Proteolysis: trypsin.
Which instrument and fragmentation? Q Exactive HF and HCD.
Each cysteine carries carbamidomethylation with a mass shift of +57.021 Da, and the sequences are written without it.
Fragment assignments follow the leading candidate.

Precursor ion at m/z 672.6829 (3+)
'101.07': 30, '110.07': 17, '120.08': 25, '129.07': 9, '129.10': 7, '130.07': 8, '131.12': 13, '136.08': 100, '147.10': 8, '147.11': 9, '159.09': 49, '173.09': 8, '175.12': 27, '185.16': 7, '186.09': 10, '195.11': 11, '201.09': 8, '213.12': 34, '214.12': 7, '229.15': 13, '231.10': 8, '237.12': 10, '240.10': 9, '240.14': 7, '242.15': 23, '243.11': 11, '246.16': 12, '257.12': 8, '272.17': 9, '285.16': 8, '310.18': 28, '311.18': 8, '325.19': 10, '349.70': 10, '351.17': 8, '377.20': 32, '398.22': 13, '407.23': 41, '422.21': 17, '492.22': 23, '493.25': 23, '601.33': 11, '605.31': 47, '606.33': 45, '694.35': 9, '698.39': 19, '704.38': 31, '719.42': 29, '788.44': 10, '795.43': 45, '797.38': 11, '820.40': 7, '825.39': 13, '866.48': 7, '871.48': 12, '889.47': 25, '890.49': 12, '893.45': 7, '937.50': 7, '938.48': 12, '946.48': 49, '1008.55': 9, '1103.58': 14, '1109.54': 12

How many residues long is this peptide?
Its length is 20 residues.

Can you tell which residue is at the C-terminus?
Arginine, written R.

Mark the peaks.
y1 (175.12), y2 (246.16), y3 (377.20), y4 (492.22), y5 (605.31), y6 (704.38), y9 (946.48), y10 (1109.54), b3 (214.12), b5 (422.21), b6 (493.25), b7 (606.33), b8 (719.42), y17-NH3 2+ (893.45), b9-H2O (788.44), int(GQ) (186.09), int(GGQ) (243.11), int(GQV) (285.16), imm Q (101.07), imm H (110.07), imm Y (136.08)

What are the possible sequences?
1. AAAHAALLSTYGGQVLDMAR, probability 99%

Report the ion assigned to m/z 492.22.
The m/z 492.22 peak is y4, meaning the last 4 residues (DMAR), charge 1+.

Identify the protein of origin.
Flagellar associated protein (CHLRE_09g387689v5, A0A2K3DDV4), residues 1371 to 1390.